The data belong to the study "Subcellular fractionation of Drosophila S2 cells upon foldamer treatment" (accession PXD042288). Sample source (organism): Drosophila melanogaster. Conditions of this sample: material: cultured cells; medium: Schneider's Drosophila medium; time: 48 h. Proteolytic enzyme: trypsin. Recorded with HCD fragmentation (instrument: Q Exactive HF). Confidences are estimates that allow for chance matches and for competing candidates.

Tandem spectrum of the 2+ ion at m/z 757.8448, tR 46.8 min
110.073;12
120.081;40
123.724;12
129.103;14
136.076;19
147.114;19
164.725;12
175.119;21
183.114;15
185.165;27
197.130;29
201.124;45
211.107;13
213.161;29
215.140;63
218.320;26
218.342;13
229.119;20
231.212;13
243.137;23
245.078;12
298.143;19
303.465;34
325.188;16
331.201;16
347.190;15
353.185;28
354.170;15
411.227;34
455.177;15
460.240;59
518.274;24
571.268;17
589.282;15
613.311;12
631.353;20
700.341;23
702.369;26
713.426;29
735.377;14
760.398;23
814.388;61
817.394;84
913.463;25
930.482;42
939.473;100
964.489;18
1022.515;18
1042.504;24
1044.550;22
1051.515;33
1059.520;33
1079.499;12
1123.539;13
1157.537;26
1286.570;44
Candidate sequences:
1) EVEDEVNSYFQR: 99%
Molecular formula: C65H95N17O25; Calculated mass: 1513.6685 Da; Backbone bonds with an ion: 8 of 11; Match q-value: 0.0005; Protein: Not1, isoform H (Not1, A0A0B4LEZ3); Residues: 917-928; Precursor neutral mass: 1513.675 Da; Residues the ladder does not order: E1-V2, Y9-Q11
Annotation:
- immonium F, 120.081
- immonium Y, 136.076
- y1, 175.119
- a2, 201.124
- b2-H2O, 211.107
- b2, 229.119
- b4-H2O, 455.177
- y4, 613.311
- y5, 700.341
- y6, 814.388
- y7, 913.463
- y8, 1042.504
- y9, 1157.537
- y10, 1286.570